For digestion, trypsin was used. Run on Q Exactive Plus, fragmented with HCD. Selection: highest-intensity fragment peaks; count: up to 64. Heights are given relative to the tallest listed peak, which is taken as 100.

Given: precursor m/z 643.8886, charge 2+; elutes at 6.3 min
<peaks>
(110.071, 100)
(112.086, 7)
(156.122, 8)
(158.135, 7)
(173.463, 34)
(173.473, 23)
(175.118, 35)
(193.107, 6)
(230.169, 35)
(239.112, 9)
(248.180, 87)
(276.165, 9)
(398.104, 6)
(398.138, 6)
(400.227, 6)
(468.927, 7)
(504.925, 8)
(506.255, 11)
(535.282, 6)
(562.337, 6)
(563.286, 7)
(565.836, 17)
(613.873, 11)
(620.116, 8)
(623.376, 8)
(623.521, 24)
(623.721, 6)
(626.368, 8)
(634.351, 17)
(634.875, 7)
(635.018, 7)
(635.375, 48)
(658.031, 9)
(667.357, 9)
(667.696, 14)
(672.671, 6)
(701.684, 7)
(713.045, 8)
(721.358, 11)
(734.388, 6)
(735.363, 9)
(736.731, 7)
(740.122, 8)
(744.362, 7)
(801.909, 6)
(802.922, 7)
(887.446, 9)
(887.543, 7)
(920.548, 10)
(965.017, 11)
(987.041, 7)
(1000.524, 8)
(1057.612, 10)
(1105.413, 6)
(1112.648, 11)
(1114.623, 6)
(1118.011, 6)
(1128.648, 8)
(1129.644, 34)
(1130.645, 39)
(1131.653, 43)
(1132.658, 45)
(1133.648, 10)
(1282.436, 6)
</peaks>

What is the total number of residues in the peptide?
7 residues in total.

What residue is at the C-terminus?
That is arginine (R).

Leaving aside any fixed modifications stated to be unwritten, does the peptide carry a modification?
Yes, the peptide bears a TMT 6/10/11-plex tag on the N-terminus and a TMT 6/10/11-plex tag on K2.

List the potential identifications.
1) (tmt)-HK(tmt)YPGAR (fairly high, 90%)

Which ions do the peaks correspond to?
Imm-H = 110.071, precursor-17^2 = 635.375, whole tag = 230.169, y1 = 175.118, b6 = 1112.648, y6 = 920.548, precursor-18^2 = 634.875, b3 = 887.543, y5 = 563.286, Imm-R-17 = 112.086, y4 = 400.227

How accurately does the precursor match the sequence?
The calculated value is m/z 643.8903, and the resulting error is -2.7 ppm.

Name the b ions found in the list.
b3 and b6.